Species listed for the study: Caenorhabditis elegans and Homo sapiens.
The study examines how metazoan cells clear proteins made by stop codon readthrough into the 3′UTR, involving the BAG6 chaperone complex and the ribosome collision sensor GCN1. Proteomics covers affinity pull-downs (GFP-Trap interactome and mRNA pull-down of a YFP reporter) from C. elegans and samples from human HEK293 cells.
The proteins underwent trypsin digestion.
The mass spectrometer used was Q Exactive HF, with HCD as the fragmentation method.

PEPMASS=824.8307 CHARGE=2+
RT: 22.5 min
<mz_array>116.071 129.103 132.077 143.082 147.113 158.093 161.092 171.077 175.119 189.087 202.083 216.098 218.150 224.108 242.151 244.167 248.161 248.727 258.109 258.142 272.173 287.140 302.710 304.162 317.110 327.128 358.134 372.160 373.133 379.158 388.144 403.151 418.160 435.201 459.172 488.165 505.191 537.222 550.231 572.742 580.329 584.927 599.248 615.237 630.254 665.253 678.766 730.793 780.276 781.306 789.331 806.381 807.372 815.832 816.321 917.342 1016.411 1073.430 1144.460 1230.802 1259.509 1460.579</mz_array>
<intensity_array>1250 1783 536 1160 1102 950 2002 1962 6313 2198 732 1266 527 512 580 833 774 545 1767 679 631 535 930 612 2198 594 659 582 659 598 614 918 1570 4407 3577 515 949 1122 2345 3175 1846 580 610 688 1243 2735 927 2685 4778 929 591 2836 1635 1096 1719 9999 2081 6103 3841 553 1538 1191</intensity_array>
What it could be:
1. STSNDAGVHDDDMER (99%)
Mods: none
Calculated mass: 1647.6431 Da
Explained intensity: 77%
Bonds covered: 13 of 14
Measured neutral mass: 1647.647 Da
Residues the ladder does not order: S3-N4
Ion assignments: 917.342 -> y7 | 175.119 -> y1 | 1073.430 -> y9 | 780.276 -> y6 | 435.201 -> y3 | 1144.460 -> y10 | 459.172 -> y7^2+ | 572.742 -> y10^2+ | 665.253 -> y5 | 730.793 -> y13^2+ | 550.231 -> y4 | 189.087 -> b2 | 317.110 -> internal-SND | 1016.411 -> y8 | 161.092 -> a2 | 171.077 -> b2-H2O | 258.109 -> b3-H2O | 816.321 -> precursor-NH3^2+ | 418.160 -> internal-TSND | 1259.509 -> y11 | 630.254 -> y11^2+ | 1460.579 -> y13 | 537.222 -> y9^2+ | 815.832 -> precursor-H2O^2+ | 158.093 -> y1-NH3 | 505.191 -> b5 | 781.306 -> y14^2+ | 678.766 -> y12-NH3^2+ | 202.083 -> internal-SN | 615.237 -> b7-H2O | 358.134 -> internal-NDAG | 373.133 -> b4-NH3 | 388.144 -> internal-SNDA | 304.162 -> y2 | 287.140 -> y2-NH3 | 488.165 -> b5-NH3